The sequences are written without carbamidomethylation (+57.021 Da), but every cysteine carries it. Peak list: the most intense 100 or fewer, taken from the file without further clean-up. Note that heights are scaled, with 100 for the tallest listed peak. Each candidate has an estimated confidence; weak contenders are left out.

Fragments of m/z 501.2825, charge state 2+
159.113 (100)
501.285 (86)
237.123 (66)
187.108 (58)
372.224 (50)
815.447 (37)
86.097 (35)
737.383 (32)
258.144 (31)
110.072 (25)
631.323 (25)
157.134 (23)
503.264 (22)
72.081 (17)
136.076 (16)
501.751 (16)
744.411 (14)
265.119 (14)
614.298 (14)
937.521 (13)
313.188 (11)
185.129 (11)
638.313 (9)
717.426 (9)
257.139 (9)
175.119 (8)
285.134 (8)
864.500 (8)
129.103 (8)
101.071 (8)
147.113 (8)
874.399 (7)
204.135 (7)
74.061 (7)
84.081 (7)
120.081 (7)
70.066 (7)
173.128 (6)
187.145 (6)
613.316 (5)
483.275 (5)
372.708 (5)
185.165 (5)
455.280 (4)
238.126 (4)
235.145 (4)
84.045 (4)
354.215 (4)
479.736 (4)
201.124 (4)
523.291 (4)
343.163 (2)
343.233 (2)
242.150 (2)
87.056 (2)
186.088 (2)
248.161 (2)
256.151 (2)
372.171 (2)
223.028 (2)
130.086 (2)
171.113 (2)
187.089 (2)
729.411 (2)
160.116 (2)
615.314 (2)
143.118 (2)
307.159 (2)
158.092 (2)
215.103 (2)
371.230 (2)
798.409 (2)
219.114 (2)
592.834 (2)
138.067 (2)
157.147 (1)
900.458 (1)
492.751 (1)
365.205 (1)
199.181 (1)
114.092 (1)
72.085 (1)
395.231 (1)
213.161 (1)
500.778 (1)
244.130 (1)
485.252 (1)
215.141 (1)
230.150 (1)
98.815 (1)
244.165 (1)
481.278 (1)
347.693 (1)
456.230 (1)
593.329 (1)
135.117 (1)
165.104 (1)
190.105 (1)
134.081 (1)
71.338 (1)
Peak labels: 147.113: y1; 204.135: y2; 372.224: y4; 503.264: y5; 631.323: y6; 744.411: y7; 372.708: y7 2+; 815.447: y8; 187.108: b2; 258.144: b3; 371.230: b4; 129.103: y1-H2O; 130.086: y1-NH3; 354.215: y4-H2O; 614.298: y6-NH3; 481.278: b5-H2O; 159.113: a2; 230.150: a3; 343.233: a4; 143.118: internal VA-CO; 157.134: internal AI-CO; 171.113: internal VA; 185.129: internal AI; 242.150: internal IQ; 313.188: internal AIQ; 70.066: imm P; 72.081: imm V; 84.045: imm Q-NH3; 84.081: imm K-NH3; 86.097: imm L/I; 101.071: imm Q; 160.116: a2 13C
Top hit: SVAIQMPAGK
Reliability: 90%
Elemental formula: C43H76N12O13S
Calculated mass: 1000.5376 Da
Mass error: +12.9 ppm
Intensity explained: 53%
Cleavages seen: 7 of 9
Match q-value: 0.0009

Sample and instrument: organism=Arabidopsis thaliana. Recorded for this sample: strain: Col-0; material: root; treatment: biotin 150 µM, 1 h; extract: streptavidin pull-down of biotinylated proteins. Cleavage enzyme: trypsin. Which instrument? Q Exactive HF. Where isotope peaks gave a fragment's charge, it was converted to its singly charged m/z.